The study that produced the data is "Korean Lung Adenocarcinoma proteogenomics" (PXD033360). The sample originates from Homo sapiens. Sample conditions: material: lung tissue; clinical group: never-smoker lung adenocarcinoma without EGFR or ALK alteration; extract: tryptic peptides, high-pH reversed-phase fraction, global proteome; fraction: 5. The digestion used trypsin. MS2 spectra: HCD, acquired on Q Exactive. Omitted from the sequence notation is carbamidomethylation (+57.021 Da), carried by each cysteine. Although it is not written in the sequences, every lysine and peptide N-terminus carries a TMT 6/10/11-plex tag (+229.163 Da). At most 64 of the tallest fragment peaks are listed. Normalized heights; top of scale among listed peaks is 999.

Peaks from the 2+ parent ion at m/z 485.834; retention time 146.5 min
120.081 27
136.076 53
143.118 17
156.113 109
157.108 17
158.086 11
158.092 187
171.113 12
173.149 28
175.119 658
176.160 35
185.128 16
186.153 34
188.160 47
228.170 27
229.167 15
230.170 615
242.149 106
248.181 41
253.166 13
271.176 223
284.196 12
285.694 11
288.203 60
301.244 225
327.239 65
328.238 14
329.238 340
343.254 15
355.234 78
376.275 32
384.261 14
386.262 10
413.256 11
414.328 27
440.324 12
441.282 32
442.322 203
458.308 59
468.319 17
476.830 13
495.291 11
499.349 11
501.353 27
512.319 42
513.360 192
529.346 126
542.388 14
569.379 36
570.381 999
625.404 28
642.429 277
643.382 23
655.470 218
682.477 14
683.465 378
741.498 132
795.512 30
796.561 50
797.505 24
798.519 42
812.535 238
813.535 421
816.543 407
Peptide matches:
  VLAGLIR, 50%
  VLAGILR, 50%
Leucine and isoleucine cannot be told apart here.
Neutral mass: 969.653 Da
Peak labels for the first candidate:
| m/z | ion |
|---|---|
| 175.119 | y1 |
| 288.203 | y2 |
| 458.308 | y4 |
| 529.346 | y5 |
| 642.429 | y6 |
| 329.238 | b1 |
| 442.322 | b2 |
| 513.360 | b3 |
| 570.381 | b4 |
| 683.465 | b5 |
| 157.108 | y1-18 |
| 158.092 | y1-17 |
| 271.176 | y2-17 |
| 384.261 | y3-17 |
| 441.282 | y4-17 |
| 512.319 | y5-17 |
| 625.404 | y6-17 |
| 301.244 | a1 |
| 414.328 | a2 |
| 542.388 | a4 |
| 655.470 | a5 |
| 476.830 | parent-18^2 |
| 143.118 | GL-28 internal |
| 171.113 | GL internal |
| 185.128 | LA internal |
| 242.149 | LAG internal |
| 284.196 | GLI internal |
| 355.234 | LAGL internal |
| 230.170 | whole tag |